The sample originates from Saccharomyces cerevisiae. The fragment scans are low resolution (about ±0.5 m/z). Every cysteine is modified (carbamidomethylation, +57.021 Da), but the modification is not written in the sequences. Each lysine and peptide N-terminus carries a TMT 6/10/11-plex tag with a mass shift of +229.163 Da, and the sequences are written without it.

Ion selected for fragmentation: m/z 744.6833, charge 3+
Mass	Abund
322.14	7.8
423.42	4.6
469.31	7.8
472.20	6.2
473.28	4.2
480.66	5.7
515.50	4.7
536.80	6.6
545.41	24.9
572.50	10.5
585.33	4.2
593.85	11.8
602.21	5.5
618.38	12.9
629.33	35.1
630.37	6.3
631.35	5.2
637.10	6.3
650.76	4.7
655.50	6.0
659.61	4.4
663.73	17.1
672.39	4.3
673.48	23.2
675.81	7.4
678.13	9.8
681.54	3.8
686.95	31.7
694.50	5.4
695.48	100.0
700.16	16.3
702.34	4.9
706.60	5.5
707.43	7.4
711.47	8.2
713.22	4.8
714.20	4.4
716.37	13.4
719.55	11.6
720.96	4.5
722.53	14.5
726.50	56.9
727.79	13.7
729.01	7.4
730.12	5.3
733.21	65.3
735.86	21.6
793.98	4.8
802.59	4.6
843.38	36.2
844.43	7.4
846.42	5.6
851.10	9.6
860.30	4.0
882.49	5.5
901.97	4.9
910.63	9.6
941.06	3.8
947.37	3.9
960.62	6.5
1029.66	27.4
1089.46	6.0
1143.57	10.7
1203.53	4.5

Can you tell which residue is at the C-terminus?
R, arginine.

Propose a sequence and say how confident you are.
1. SSTINNNENWVDCFFR (0.99)

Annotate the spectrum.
{"322.14": "y(2)", "469.31": "y(3)", "545.41": "b(8)^2+", "572.50": "y(8)^2+", "618.38": "b(4)", "629.33": "y(4)", "630.37": "y(4) isotope", "695.48": "b(10)^2+", "735.86": "b(11)-H2O^2+", "802.59": "b(12)^2+", "843.38": "y(6)", "844.43": "y(6) isotope", "846.42": "b(6)", "882.49": "b(13)^2+", "960.62": "b(7)", "1029.66": "b(15)^2+", "1143.57": "y(8)", "1203.53": "b(9)"}

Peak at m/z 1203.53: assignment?
The signal at m/z 1203.53 is annotated b(9): the first 9 residues (SSTINNNEN), charge 1+.